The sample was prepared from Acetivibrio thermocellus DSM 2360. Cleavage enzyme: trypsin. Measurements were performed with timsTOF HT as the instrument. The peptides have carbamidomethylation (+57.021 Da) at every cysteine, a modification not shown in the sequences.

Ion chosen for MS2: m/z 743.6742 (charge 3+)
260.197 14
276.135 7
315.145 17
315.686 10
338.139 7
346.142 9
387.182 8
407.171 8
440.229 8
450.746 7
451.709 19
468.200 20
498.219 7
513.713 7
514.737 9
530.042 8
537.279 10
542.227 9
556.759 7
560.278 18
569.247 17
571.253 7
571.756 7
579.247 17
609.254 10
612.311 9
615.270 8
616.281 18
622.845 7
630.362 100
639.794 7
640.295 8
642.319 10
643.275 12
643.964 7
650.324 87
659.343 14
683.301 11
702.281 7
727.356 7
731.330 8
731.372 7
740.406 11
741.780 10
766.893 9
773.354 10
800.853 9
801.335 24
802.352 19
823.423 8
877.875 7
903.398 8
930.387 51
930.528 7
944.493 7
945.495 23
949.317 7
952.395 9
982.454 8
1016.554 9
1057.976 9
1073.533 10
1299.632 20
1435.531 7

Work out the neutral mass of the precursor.
The calculation (m/z − 1.00728) × 3 returns 2228.001 Da.

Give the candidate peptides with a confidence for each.
GHCIFWEPEEWQPSWLK [99%]

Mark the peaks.
y5 (630.36), y10^2+ (650.32), b7 (930.39), b6 (801.34), b4 (468.20), y10 (1299.63), int(WQ) (315.15), y2 (260.20), b10^2+ (643.28), y6-H2O (740.41), y8 (1073.53), y5^2+ (315.69), a6 (773.35), y8^2+ (537.28), int(WEPE) (542.23), b5 (615.27), y7 (944.49)

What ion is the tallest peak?
The peak at m/z 630.362 is the ion y5, which here means the last 5 residues (PSWLK), charge 1+.